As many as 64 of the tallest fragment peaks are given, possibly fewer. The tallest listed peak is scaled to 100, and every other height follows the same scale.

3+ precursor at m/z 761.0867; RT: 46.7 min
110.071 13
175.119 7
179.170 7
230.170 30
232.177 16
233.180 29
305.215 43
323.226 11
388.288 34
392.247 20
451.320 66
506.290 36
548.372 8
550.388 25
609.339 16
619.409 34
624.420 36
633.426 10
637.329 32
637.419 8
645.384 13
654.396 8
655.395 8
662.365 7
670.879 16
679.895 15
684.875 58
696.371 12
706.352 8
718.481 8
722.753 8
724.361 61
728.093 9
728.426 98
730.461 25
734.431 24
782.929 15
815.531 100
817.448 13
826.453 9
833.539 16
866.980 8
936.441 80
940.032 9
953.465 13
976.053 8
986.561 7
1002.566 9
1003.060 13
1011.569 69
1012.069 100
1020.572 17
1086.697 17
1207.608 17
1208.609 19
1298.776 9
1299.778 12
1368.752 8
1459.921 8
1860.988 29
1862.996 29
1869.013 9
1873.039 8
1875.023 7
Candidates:
- [TMTpro]-SNMSPDK[TMTpro]PVS[Phospho]VK[TMTpro]: 99%
Calculated mass: 2280.2371 Da | Matched intensity: 53% | Bond coverage: 9 of 11 | Neutral mass: 2280.238 Da
Annotation: y1 = 451.320 | y2 = 550.388 | b1 = 392.247 | b2 = 506.290 | b3 = 637.329 | b4 = 724.361 | b6 = 936.441 | b7 = 1368.752 | b7++ = 684.875 | b9++ = 782.929 | y3-H3PO4 = 619.409 | y4-H3PO4 = 718.481 | y5-H3PO4 = 815.531 | y6-H3PO4++ = 624.420 | y8-H3PO4 = 1459.921 | y8-H3PO4++ = 730.461 | b4-H2O = 706.352 | b10-H3PO4++ = 817.448 | b11-H3PO4++ = 866.980 | a3 = 609.339 | a4 = 696.371 | prec-H3PO4+++ = 728.426 | intact tag = 305.215

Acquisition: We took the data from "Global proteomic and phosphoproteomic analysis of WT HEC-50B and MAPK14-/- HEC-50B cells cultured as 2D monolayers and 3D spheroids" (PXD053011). Species: Homo sapiens. Sample conditions: strain: HEC-50B; material: cells; time: 12 days culture; extract: phosphopeptides (Fe-NTA enrichment); mixed conditions: wild type and MAPK14 knockout, 2D monolayer and 3D spheroid; fraction: 2. Digestion enzyme: trypsin. Instrument: Orbitrap Exploris 480 (fragmentation by HCD).